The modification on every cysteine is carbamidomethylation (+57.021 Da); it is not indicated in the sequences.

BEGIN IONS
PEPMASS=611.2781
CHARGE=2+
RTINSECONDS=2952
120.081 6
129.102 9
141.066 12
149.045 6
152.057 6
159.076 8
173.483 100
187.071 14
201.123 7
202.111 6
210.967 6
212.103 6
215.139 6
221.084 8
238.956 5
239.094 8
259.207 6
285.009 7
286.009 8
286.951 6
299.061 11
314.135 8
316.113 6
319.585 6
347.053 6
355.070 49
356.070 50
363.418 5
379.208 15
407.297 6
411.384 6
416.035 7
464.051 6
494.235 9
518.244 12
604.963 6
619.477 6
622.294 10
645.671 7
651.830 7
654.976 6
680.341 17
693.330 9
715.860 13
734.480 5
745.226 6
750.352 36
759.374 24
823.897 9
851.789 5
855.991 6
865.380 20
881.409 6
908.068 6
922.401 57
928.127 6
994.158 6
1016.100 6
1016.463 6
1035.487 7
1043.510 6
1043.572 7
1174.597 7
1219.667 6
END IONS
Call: ADLGN[+0.9840]GAQDGFR
Estimated probability: 99%
PTMs: deamidation on N5; Molecular formula: C50H76N16O20; Theoretical neutral mass: 1220.5422 Da; Share of listed intensity explained: 27%; Bonds covered: 8 of 11; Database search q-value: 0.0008; Protein's organism: Chlamydomonas reinhardtii; Order taken from the database: A1-D2, G10-R12
Assigned peaks: 379.208 -> y3 | 494.235 -> y4 | 622.294 -> y5 | 693.330 -> y6 | 750.352 -> y7 | 865.380 -> y8 | 922.401 -> y9 | 1035.487 -> y10 | 518.244 -> y10^2 | 187.071 -> b2 | 159.076 -> a2 | 120.081 -> Imm-F

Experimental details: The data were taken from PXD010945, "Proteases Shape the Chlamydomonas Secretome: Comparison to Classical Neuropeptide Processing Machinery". Species of origin: Chlamydomonas reinhardtii. Recorded for this sample: material: soluble secretome of mating gametes; extract: SDS-PAGE gel slice, tryptic digest. Digested with trypsin. The instrument in this experiment was Orbitrap Fusion; ions were fragmented by HCD.